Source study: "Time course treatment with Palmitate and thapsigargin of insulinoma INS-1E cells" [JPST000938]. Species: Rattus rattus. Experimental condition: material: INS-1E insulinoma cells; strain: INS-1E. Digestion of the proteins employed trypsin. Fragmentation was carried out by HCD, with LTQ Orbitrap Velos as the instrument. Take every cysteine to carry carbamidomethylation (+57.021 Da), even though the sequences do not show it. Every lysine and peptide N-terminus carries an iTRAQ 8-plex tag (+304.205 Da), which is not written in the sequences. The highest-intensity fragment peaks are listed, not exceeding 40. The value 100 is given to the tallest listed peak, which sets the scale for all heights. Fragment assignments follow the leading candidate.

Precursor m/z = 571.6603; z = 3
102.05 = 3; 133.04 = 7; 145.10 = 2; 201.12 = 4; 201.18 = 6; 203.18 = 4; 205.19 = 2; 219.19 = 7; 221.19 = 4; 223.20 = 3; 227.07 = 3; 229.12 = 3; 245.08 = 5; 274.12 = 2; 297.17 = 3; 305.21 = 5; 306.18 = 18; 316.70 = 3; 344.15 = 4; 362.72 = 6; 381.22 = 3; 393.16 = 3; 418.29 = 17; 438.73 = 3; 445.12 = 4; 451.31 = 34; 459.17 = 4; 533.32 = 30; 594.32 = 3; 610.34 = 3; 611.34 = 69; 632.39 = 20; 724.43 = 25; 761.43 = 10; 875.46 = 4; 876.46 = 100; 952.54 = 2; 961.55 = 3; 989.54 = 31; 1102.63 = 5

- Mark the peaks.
  451.31 = y1; 611.34 = y2; 306.18 = y2(2+); 724.43 = y3; 362.72 = y3(2+); 952.54 = y5; 418.29 = b1; 533.32 = b2; 632.39 = b3; 761.43 = b4; 876.46 = b5; 989.54 = b6; 1102.63 = b7; 594.32 = y2-NH3; 961.55 = a6; 201.12 = internal VE-CO; 227.07 = internal ED-H2O; 229.12 = internal VE; 245.08 = internal ED; 274.12 = internal LC; 344.15 = internal DVE; 459.17 = internal DVED; 102.05 = immonium E; 133.04 = immonium C(cam); 305.21 = cleaved tag

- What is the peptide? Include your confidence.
  IDVEDILCK, very strong, 99%

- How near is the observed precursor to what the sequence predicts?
  The theoretical value, m/z 571.6619, yields a relative error of -2.9 ppm.